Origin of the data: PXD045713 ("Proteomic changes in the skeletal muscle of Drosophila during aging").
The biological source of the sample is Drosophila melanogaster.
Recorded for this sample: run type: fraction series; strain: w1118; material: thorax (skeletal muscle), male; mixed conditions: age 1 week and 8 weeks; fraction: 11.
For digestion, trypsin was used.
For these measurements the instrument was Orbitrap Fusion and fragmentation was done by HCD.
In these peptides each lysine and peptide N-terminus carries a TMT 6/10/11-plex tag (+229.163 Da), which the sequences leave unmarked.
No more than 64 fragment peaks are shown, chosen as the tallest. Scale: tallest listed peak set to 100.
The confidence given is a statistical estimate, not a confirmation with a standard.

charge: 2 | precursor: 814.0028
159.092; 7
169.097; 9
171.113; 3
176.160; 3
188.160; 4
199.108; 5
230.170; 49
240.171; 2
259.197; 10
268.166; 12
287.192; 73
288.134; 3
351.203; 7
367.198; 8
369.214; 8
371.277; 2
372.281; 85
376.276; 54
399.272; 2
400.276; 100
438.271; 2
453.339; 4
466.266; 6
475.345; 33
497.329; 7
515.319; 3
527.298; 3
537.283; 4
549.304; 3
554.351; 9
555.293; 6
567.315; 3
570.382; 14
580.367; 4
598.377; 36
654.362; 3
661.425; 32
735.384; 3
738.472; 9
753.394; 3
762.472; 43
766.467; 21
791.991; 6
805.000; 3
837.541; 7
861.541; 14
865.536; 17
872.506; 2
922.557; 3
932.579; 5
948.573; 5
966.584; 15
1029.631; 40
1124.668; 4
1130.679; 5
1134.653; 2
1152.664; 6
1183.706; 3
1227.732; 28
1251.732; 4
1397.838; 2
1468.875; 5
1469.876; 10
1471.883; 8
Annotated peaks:
- immonium W, 159.09
- internal-PA, 169.10
- internal-AV, 171.11
- internal-PT, 199.11
- whole tag, 230.17
- a1, 259.20
- internal-PAV, 268.17
- b1, 287.19
- internal-TW, 288.13
- internal-PTPA, 367.20
- internal-TPAV, 369.21
- a2, 372.28
- y1, 376.28
- b2, 400.28
- internal-PTPAV, 466.27
- y2, 475.35
- b3, 497.33
- y7(2+), 515.32
- internal-PAVTW, 555.29
- internal-PTPAVT, 567.32
- a4, 570.38
- b4-H2O, 580.37
- b4, 598.38
- internal-PAVTWV, 654.36
- y3, 661.43
- a6, 738.47
- y4, 762.47
- b6, 766.47
- p-H2O(2+), 805.00
- a7, 837.54
- y5, 861.54
- b7, 865.54
- y6, 932.58
- b8-H2O, 948.57
- b8, 966.58
- y7, 1029.63
- a9, 1124.67
- y8, 1130.68
- b9-H2O, 1134.65
- b9, 1152.66
- y9, 1227.73
- b10, 1251.73
Candidates, best first:
  GLPTPAVTWVK, probability 0.99
Modified residues: only the fixed ones; Molecular formula: C72[13C]8H129N15[15N]2O18; Calculated monoisotopic mass: 1625.9911 Da; Precursor error: -0.0 ppm; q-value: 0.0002; Taxon: Drosophila melanogaster; Precursor neutral mass: 1625.991 Da; Residues whose order the peaks leave open: none